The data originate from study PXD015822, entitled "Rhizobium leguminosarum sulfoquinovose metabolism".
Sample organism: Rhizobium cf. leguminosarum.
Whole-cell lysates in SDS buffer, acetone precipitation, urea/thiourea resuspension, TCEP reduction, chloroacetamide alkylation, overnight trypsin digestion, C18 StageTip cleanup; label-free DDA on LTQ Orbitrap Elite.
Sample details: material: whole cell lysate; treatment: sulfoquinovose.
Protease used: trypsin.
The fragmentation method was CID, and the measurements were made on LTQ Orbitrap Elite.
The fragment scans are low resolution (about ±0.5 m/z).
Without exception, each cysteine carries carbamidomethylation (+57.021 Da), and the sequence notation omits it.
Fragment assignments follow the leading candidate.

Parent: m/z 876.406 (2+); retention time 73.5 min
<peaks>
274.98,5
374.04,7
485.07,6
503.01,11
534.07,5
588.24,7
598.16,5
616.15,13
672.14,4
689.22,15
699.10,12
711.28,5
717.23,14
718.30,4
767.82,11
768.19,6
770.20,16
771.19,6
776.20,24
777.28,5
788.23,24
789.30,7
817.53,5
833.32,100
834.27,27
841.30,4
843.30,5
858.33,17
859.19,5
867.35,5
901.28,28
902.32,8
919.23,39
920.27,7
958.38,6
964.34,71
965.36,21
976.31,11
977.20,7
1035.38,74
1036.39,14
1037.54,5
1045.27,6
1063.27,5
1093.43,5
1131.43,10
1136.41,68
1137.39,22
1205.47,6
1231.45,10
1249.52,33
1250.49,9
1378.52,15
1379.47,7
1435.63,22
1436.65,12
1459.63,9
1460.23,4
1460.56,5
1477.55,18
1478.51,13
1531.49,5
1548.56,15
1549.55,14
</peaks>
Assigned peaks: 274.98 y3, 485.07 b5-H2O, 503.01 b5, 588.24 a6, 598.16 b6-H2O, 616.15 b6, 672.14 y6-NH3, 689.22 y6, 699.10 b7-H2O, 717.23 b7, 767.82 y15 2+, 770.20 b8-H2O, 771.19 b8-H2O M+1, 776.20 y7, 777.28 y7 M+1, 788.23 b8, 789.30 b8 M+1, 833.32 y8, 834.27 y8 M+1, 867.35 precursor-H2O 2+, 901.28 b9-H2O, 902.32 b9-H2O M+1, 919.23 b9, 920.27 b9 M+1, 958.38 b10-H2O, 964.34 y9, 965.36 y9 M+1, 976.31 b10, 977.20 b10 M+1, 1035.38 y10, 1036.39 y10 M+1, 1045.27 b11-H2O, 1063.27 b11, 1136.41 y11, 1137.39 y11 M+1, 1231.45 b12-H2O, 1249.52 y12, 1250.49 y12 M+1, 1378.52 y13, 1379.47 y13 M+1, 1435.63 y14, 1436.65 y14 M+1, 1459.63 b14-H2O, 1477.55 b14, 1478.51 b14 M+1, 1548.56 b15, 1549.55 b15 M+1
Peptide call: GCVGELTAMGSWEVAGK
Posterior probability: 99%
Monoisotopic mass: 1750.8018 Da; Intensity explained: 89%; Bonds covered: 12 of 16; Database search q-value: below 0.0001